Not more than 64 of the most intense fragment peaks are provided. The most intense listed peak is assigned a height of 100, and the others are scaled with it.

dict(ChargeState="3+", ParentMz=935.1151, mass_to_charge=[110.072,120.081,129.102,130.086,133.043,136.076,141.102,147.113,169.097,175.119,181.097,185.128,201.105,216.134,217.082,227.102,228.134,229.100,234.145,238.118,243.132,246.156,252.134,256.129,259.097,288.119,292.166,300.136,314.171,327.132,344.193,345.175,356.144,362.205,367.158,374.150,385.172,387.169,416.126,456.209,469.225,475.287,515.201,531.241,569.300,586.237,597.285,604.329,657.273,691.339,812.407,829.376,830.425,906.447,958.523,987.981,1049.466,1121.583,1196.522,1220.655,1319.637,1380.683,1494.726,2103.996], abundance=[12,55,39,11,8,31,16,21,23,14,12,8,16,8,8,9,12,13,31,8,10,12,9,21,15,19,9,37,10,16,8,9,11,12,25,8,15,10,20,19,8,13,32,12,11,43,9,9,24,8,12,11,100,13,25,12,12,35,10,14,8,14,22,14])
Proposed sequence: MPASEALEYGFINC(+57.02)VYKPEELQSK
Estimated probability: 0.99
Calculated monoisotopic mass: 2802.3245 Da
Intensity explained: 75%
Protein: Enoyl-CoA delta isomerase 2 (LOC118281745, A0A9R0DKF5)
Protein positions: 167-190
Residues whose order the peaks leave open: M1-P2, E5-L7, P18-E19
Explained peaks: {"120.081": "immonium F", "129.102": "y1-H2O+", "130.086": "y1-NH3+", "133.043": "immonium C(cam)", "136.076": "immonium Y", "141.102": "int(PA-CO)", "147.113": "y1+", "169.097": "int(PA)", "185.128": "int(AL)", "201.105": "a2+", "216.134": "y2-H2O+", "217.082": "int(SE)", "227.102": "int(PE)", "228.134": "int(IN)", "229.100": "b2+", "234.145": "y2+", "238.118": "int(PAS-H2O)", "243.132": "int(LE)", "256.129": "int(PAS)", "288.119": "int(ASE)", "292.166": "int(YK)", "300.136": "b3+", "314.171": "int(EAL)", "344.193": "y3-H2O+", "345.175": "y3-NH3+", "356.144": "int(PEE)", "362.205": "y3+", "374.150": "int(NC(+57.02)V)", "385.172": "int(PASE)", "387.169": "b4+", "456.209": "int(PASEA)", "475.287": "y4+", "597.285": "int(PEELQ)", "604.329": "y5+", "812.407": "y7-H2O+", "829.376": "b8+", "830.425": "y7+", "906.447": "y15++", "958.523": "y8+", "987.981": "y16++", "1049.466": "b10+", "1121.583": "y9+", "1196.522": "b11+", "1220.655": "y10+", "1380.683": "y11+", "1494.726": "y12+", "2103.996": "y17+"}

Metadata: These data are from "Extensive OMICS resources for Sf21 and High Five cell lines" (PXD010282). Species listed for the study: Spodoptera frugiperda and Trichoplusia ni. Sample details: strain: Sf21; material: cells; extract: tryptic peptides, high pH reversed-phase prefractionated; method: MaxQuant Andromeda peak list, HCD FTMS. The sample was digested using trypsin. Fragments with a clear isotope pattern were recalculated as singly charged ions.